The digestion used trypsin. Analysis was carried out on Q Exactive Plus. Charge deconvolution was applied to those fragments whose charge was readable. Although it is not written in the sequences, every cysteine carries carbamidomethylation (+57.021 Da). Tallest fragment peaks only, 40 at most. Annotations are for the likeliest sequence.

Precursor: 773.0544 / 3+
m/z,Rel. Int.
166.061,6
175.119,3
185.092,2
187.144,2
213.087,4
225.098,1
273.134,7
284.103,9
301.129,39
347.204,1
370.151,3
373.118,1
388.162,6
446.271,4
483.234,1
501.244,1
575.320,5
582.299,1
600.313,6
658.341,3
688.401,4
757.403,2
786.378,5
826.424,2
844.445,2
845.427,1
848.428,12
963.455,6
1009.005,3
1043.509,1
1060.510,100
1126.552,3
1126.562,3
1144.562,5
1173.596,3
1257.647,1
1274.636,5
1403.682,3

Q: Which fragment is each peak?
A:
  1060.51 y9
  301.13 b2
  848.43 y7
  273.13 a2
  600.31 b5
  963.46 y8
  388.16 b3
  1144.56 b10
  1274.64 y11
  575.32 y5
  786.38 b7
  446.27 y4
  213.09 internal PD
  688.40 y6
  1173.60 y10
  1403.68 y12
  370.15 b3-H2O
  1126.55 b10-H2O
  175.12 y1
  185.09 internal PD-CO
  483.23 b4-H2O
  1257.65 b11
  347.20 y3
  582.30 b5-H2O
  501.24 b4
  1043.51 b9
  225.10 internal HS
  373.12 internal PDC

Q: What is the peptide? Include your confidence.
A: YHSLVADKETIPDCLEVTAR
Assignment confidence: almost certain, 99%

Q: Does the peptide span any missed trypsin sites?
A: 1 found, after K8.